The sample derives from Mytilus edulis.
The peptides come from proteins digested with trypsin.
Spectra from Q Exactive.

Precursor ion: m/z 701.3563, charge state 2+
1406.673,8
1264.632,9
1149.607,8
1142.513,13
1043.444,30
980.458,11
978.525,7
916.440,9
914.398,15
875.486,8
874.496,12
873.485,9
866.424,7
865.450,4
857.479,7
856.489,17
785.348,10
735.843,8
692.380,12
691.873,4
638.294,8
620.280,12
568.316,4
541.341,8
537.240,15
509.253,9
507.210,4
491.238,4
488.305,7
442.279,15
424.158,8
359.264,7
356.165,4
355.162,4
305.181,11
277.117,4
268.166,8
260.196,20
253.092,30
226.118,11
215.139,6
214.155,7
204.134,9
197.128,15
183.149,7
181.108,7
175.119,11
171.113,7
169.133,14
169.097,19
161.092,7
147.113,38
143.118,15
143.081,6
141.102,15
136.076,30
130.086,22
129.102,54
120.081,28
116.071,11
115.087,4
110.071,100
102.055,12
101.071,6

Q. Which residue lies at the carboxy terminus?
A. That is lysine (K).

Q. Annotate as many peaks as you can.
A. 147.113: y1 +K | 260.196: y2 +I | 359.264: y3 +V | 488.305: y4 +E | 865.450: y7 +TFE | 1149.607: y10 +GNI | 1264.632: y11 +N(deam) | 253.092: b2 +HN(deam) | 424.158: b4 +GN | 537.240: b5 +I | 638.294: b6 +T | 785.348: b7 +F | 914.398: b8 +E | 1043.444: b9 +E | 1142.513: b10 +V | 129.102: y1-H2O | 130.086: y1-NH3 | 620.280: b6-H2O | 197.128: internal IT-H2O | 215.139: internal IT | 277.117: internal FE | 507.210: internal TFEE | 102.055: immonium E | 110.071: immonium H | 120.081: immonium F

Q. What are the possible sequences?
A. HN(deam)GNITFEEVIK [near certain]